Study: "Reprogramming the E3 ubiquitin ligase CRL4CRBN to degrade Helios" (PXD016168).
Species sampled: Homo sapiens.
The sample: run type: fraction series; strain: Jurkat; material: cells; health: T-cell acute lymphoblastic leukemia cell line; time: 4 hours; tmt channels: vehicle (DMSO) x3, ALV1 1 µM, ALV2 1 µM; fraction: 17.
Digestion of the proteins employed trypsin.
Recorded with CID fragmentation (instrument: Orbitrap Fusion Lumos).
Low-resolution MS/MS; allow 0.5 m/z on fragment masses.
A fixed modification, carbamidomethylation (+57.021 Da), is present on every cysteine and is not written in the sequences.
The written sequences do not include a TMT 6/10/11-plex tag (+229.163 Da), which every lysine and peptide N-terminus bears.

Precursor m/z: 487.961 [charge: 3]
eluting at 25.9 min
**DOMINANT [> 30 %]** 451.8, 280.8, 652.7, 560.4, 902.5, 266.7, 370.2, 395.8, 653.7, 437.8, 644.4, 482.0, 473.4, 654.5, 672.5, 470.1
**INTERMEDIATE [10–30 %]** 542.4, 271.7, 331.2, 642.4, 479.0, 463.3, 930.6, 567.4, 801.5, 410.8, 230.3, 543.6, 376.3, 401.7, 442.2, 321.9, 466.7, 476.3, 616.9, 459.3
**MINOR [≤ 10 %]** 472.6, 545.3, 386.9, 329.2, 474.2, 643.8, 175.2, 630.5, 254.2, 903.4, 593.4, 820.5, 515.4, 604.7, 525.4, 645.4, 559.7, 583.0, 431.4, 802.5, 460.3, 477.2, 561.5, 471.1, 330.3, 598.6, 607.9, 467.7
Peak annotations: 376.3: y1 +K | 463.3: y2 +S | 560.4: y3 +P | 395.8: y5(2+) +MV | 567.4: y8(2+) +ETL | 329.2: b1 +V | 672.5: b4 +ETL | 902.5: b6 +MV | 451.8: b6(2+) | 642.4: y4-17 | 482.0: prec-18(3+) | 561.5: y3 13C
Peptide candidates:
  VETLMVPSK | fairly confident, 90%
PTMs: only the fixed ones; Monoisotopic mass: 1460.8678 Da; Species: Homo sapiens; Precursor neutral mass: 1460.861 Da; Residues the ladder does not order: E2-L4, M5-V6